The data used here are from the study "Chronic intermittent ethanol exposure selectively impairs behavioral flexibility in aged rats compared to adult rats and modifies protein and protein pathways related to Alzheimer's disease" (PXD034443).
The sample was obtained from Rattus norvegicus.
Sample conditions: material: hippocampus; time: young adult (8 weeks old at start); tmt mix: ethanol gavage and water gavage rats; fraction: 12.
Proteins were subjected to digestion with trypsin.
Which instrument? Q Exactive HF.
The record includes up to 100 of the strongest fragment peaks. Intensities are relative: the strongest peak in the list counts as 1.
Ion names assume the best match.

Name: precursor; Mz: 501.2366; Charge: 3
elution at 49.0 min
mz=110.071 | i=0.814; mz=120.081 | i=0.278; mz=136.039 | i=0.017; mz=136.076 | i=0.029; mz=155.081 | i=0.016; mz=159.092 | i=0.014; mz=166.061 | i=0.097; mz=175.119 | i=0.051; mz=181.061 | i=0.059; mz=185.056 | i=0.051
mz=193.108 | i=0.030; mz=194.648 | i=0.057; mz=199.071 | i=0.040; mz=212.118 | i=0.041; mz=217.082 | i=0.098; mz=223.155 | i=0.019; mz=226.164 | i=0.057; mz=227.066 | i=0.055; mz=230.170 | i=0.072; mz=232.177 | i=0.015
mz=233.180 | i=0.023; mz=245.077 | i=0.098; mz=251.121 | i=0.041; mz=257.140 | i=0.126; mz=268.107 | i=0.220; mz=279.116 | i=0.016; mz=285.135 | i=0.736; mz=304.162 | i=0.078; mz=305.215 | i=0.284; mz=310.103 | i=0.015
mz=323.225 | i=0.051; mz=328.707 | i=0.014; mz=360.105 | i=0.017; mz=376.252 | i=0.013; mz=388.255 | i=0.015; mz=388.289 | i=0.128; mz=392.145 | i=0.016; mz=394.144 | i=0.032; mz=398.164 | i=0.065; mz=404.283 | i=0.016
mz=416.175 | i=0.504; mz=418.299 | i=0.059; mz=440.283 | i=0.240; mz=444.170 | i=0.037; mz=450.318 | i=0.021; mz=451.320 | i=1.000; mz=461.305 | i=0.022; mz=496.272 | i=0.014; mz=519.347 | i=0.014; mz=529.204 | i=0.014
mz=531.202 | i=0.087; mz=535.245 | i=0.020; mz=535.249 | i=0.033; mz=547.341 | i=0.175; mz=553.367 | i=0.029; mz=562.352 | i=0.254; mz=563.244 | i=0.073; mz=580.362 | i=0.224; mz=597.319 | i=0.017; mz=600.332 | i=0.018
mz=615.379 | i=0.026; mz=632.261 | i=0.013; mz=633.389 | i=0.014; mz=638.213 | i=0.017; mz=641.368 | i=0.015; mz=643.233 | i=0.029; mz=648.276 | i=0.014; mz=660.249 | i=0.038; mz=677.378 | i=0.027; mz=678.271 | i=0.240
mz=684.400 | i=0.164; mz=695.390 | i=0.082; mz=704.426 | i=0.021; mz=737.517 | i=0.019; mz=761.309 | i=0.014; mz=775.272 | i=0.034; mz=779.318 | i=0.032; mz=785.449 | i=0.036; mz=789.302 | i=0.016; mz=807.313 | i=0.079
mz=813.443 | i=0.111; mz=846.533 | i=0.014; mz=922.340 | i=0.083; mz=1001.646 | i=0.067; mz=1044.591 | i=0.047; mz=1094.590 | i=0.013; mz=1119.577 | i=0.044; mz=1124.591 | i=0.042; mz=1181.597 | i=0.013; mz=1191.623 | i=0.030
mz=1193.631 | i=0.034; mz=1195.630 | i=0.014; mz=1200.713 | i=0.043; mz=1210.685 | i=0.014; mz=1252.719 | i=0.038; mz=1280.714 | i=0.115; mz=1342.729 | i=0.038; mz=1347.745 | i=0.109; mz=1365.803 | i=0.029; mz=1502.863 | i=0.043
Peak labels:
- 110.071: imm. H
- 120.081: imm. F
- 217.082: internal DE-CO
- 226.164: y1++
- 227.066: internal DE-H2O
- 245.077: internal DE
- 251.121: internal MF-CO
- 257.140: a2
- 279.116: internal MF
- 285.135: b2
- 305.215: whole tag
- 360.105: internal DED
- 392.145: internal FDE
- 394.144: internal MFD
- 398.164: b3-H2O
- 416.175: b3
- 451.320: y1
- 531.202: internal HMFD
- 535.249: y6-NH3++
- 562.352: y2-H2O
- 563.244: b4
- 580.362: y2
- 677.378: y3-H2O
- 678.271: b5
- 695.390: y3
- 779.318: a6
- 789.302: b6-H2O
- 807.313: b6
- 922.340: b7
Peptide: FHMFDEDEK(+304.21)
Certainty: 99%
PTMs: a TMTpro tag on K9 | Calculated mass: 1500.6880 Da | Precursor mass error: +0.0 ppm | Explained intensity: 63% | Protein match: Glycerol-3-phosphate dehydrogenase, mitochondrial (Gpd2, P35571) | Protein positions: 632-640 | Neutral mass: 1500.688 Da | Residues whose order the peaks leave open: F1-H2